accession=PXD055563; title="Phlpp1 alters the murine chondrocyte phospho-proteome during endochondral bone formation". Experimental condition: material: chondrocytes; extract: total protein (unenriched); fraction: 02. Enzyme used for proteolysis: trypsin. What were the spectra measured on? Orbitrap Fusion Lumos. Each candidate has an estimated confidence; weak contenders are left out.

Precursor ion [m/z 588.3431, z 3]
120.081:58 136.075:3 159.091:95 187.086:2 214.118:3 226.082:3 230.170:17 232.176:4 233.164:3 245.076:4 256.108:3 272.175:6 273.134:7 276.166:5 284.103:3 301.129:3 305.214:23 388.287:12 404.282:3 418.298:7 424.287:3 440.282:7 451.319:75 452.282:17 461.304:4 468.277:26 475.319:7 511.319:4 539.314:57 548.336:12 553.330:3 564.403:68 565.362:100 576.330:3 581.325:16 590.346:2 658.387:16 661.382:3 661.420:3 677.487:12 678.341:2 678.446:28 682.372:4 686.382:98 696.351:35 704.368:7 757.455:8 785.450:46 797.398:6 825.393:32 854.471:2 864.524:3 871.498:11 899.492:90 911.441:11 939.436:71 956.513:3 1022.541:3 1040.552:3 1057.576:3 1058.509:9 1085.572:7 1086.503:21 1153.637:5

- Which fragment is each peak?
  451.32 [y1], 565.36 [y2], 678.45 [y3], 864.52 [y4], 468.28 [b1], 539.31 [b2], 686.38 [b3], 785.45 [b4], 899.49 [b5], 1085.57 [b6], 548.34 [y2-NH3], 661.42 [y3-NH3], 440.28 [a1], 511.32 [a2], 658.39 [a3], 757.46 [a4], 871.50 [a5], 1057.58 [a6], 214.12 [int. VN], 273.13 [int. NW-CO], 301.13 [int. NW], 120.08 [imm(F)], 136.08 [imm(Y)], 159.09 [imm(W)], 305.21 [tag ion]

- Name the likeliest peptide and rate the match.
  (tmtpro)-YAFVNWINK(tmtpro)
Estimated probability: 99%
Other possibilities: none in contention
Likely also present: (tmtpro)-FEDENFILK(tmtpro), 3+, precursor 588.33. Ions: 564.40 [y2], 581.33 [b2], 677.49 [y3], 696.35 [b3], 825.39 [b4], 939.44 [b5], 1086.50 [b6]